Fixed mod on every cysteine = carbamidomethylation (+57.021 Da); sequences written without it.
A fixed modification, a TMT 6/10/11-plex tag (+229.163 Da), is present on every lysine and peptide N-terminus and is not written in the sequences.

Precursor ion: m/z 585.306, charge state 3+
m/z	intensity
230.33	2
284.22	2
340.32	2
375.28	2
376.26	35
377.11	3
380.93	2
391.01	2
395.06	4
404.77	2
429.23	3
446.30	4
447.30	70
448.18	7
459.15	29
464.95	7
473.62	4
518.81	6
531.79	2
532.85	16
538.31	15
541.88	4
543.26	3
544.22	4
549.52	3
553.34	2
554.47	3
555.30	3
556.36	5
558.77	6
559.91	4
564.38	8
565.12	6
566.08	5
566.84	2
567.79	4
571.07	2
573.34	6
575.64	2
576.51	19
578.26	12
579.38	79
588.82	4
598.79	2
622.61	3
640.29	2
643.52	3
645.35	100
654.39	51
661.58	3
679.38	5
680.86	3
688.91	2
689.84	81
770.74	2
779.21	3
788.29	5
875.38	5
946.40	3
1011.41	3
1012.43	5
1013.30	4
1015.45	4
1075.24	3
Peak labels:
m/z 376.26: y1
m/z 377.11: y1 M+1
m/z 447.30: y2
m/z 448.18: y2 M+1
m/z 538.31: b8(2+)
m/z 543.26: b3-NH3
m/z 578.26: y3
m/z 579.38: prec-H2O(3+)
m/z 645.35: b10-H2O(2+)
m/z 654.39: b10(2+)
m/z 679.38: y4
m/z 689.84: b11(2+)
m/z 788.29: b5
m/z 875.38: b6
m/z 946.40: b7
Candidates:
* NSEDLSAETMAK, near certain, 99%
Chemical formula: C67[13C]8H126N16[15N]2O27S
Calculated mass: 1752.8970 Da
Intensity explained: 68%
Bonds covered: 7 of 11
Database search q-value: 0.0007
Protein match: Protein phosphatase methylesterase 1 (Ppme1, Q8BVQ5)
Position in protein: 122-133
Protein's organism: Mus musculus
Stretches of unproven order: N1-L5

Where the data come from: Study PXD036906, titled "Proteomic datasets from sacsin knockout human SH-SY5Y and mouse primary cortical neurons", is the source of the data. Species of origin: Mus musculus. The sample was digested using trypsin. Spectra were acquired by CID fragmentation. Fragments were measured at unit resolution, so match them within 0.5 m/z.